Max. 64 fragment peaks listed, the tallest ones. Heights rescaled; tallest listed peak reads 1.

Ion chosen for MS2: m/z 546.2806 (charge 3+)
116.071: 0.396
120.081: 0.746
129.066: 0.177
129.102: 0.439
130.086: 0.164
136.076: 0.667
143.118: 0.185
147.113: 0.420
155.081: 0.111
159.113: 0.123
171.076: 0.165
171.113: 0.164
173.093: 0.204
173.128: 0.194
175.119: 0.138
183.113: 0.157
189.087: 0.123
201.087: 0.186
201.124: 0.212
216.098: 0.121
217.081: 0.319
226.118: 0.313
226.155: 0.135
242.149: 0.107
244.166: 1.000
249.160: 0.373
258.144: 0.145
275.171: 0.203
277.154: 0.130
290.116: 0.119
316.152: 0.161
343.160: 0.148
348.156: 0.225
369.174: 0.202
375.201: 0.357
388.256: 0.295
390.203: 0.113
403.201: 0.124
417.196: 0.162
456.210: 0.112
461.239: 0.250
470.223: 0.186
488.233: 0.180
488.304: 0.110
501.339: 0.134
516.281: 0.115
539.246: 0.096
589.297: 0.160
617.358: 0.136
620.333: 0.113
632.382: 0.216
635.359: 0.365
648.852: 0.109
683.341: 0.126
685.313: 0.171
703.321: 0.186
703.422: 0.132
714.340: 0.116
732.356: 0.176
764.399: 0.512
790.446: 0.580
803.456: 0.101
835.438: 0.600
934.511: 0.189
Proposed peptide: TDVTASQVAEFIMPK
Conf.: 0.99
Backbone bonds with an ion: 11 of 14
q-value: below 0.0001
Neutral mass: 1635.820 Da
Residues whose order the peaks leave open: T1-D2, S6-Q7, F11-I12
Fragment assignments: immonium F = 120.08; y1-H2O = 129.10; y1-NH3 = 130.09; y1 = 147.11; a2 = 189.09; b2 = 217.08; y2-H2O = 226.16; y2 = 244.17; b3 = 316.15; int AEF = 348.16; y3 = 375.20; int EFI = 390.20; b4 = 417.20; int AEFI = 461.24; b5-H2O = 470.22; b5 = 488.23; y5 = 635.36; b7-H2O = 685.31; b7 = 703.32; y6 = 764.40; y7 = 835.44; y8 = 934.51

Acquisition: The sample originates from Maribacter sp. MAR_2009_72. Cells pelleted, bead-beating lysis, short SDS-PAGE run, in-gel trypsin digestion, C18 desalting; EASY-nLC 1200 with self-packed C18 column, 85 min gradient, Q Exactive HF data-dependent top 15 acquisition, label-free quantification. Sample details: strain: MAR_2009_72 (DSM 29384); material: cells; medium: HaHa_100V with 0.3 g/L casamino acids; treatment: galactose; dose: 2 g/L; time: harvest at OD600 0.25. Digestion was done with trypsin. Setup: Q Exactive HF, HCD.